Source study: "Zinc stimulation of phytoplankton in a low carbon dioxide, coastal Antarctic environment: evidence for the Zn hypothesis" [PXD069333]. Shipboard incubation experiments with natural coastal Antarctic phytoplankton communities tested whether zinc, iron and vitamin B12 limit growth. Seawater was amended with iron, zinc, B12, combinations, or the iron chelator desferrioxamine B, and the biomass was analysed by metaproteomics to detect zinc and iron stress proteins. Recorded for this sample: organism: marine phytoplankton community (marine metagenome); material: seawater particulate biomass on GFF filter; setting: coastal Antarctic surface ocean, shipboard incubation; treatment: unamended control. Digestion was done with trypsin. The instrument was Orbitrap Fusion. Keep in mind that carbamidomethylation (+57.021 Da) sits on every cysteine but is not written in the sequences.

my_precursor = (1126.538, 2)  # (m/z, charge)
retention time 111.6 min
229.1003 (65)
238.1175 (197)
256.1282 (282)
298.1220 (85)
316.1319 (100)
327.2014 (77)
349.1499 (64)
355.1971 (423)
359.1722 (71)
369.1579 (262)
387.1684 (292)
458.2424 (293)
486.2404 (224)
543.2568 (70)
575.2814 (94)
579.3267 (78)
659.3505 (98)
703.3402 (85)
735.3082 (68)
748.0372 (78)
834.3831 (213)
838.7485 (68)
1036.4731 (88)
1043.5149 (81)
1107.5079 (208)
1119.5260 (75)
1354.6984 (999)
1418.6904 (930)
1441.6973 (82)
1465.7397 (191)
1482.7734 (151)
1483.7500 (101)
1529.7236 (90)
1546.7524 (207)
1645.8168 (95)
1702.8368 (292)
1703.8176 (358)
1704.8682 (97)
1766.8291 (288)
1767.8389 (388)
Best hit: MPSAVGYQPTLATEM[Oxidation]GGLQER - high
Bond coverage: 10 of 20 | Neutral mass: 2251.061 Da
Fragment annotation:
229.1003	b2+
238.1175	internal PSA-H2O
256.1282	internal PSA
298.1220	b3-H2O+
316.1319	b3+
349.1499	internal GYQ
355.1971	internal PSAV
359.1722	a4+
369.1579	b4-H2O+
387.1684	b4+
458.2424	a5+
486.2404	b5+
543.2568	b6+
575.2814	internal PSAVGY
659.3505	y6+
834.3831	b8+
1036.4731	y9+
1043.5149	y10-CH4SO+
1107.5079	y10+
1354.6984	y13-CH4SO+
1418.6904	y13+
1529.7236	y14-NH3+
1546.7524	y14+
1645.8168	y15-CH4SO+
1702.8368	y16-CH4SO+
1766.8291	y16+
1767.8389	y16+ M+1